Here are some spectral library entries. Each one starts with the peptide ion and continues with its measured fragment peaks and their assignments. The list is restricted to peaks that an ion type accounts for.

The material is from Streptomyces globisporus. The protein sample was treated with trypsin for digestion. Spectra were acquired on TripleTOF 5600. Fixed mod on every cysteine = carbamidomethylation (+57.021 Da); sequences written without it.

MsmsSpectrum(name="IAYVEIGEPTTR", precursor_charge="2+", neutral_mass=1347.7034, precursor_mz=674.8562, ms2=[(1235.630, 10, "y(11)+"), (1164.603, 24, "y(10)+"), (1146.562, 2, "y(10)-H2O+"), (1001.520, 39, "y(9)+"), (983.518, 2, "y(9)-H2O+"), (902.462, 100, "y(8)+"), (884.436, 11, "y(8)-H2O+"), (875.466, 1, "b(8)+"), (773.406, 51, "y(7)+"), (755.396, 2, "y(7)-H2O+"), (689.392, 2, "b(6)+"), (660.337, 70, "y(6)+"), (603.314, 10, "y(5)+"), (582.792, 3, "y(10)++"), (576.301, 15, "b(5)+"), (474.266, 40, "y(4)+"), (463.223, 12, "int(AYVE)"), (447.267, 6, "b(4)+"), (419.270, 2, "a(4)+"), (348.193, 32, "b(3)+"), (342.204, 3, "int(VEI)"), (263.140, 12, "int(YV)"), (259.139, 2, "y(2)-NH3+"), (235.144, 19, "int(YV-CO)"), (185.131, 23, "b(2)+"), (175.119, 4, "y(1)+"), (157.136, 9, "a(2)+"), (136.077, 45, "imm. Y"), (112.086, 2, "imm. R-NH3"), (86.097, 17, "imm. L/I")])
Estimated confidence: very strong, 99%